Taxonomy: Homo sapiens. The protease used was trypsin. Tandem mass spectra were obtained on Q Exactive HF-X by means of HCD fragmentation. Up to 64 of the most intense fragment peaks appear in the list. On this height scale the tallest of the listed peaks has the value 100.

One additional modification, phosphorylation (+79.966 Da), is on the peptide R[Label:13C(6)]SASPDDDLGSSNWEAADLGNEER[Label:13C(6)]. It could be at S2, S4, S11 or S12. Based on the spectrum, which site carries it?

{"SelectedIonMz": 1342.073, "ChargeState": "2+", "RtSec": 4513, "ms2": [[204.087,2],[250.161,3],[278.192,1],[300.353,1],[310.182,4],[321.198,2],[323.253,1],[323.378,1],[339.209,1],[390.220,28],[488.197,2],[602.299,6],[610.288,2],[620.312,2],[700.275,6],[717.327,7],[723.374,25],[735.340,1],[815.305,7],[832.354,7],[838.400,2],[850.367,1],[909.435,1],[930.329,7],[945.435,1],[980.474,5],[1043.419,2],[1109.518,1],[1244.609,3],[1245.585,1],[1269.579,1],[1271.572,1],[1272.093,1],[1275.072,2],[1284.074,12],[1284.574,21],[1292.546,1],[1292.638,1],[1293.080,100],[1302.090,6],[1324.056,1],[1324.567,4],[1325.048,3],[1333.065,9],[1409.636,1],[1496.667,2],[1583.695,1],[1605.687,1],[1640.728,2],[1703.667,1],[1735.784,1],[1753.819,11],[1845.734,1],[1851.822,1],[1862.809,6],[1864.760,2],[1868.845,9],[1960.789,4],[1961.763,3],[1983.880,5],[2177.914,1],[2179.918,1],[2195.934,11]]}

Site: S4. Peptide: R[Label:13C(6)]SAS[Phospho]PDDDLGSSNWEAADLGNEER[Label:13C(6)]. b2 at 250.161 and b3 at 321.198 can be matched with the modification on S4, but not with it on S2. It is S4, and not S11, that fits y16 at 1753.819, y17 at 1868.845 and y20 at 2195.934. It is S4, and not S12, that fits y16 at 1753.819, y17 at 1868.845 and y20 at 2195.934.

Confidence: very high
Fragment assignments:
b2	250.161
y2	310.182
b3	321.198
b4-H3PO4	390.220
b4	488.197
b6-H3PO4	602.299
y5	610.288
b6	700.275
b7-H3PO4	717.327
y6	723.374
b7	815.305
b8-H3PO4	832.354
y7	838.400
y8	909.435
b8	930.329
b9-H3PO4	945.435
y9	980.474
b9	1043.419
y10	1109.518
precursor-H3PO4²⁺	1293.080
precursor-H2O²⁺	1333.065
y12	1409.636
y13	1496.667
y14	1583.695
b15-H3PO4	1605.687
y15	1640.728
b15	1703.667
y16-H2O	1735.784
y16	1753.819
b17	1845.734
y17-NH3	1851.822
b18-H3PO4	1862.809
y17	1868.845
b18	1960.789
y18	1983.880
y20-H2O	2177.914
y20	2195.934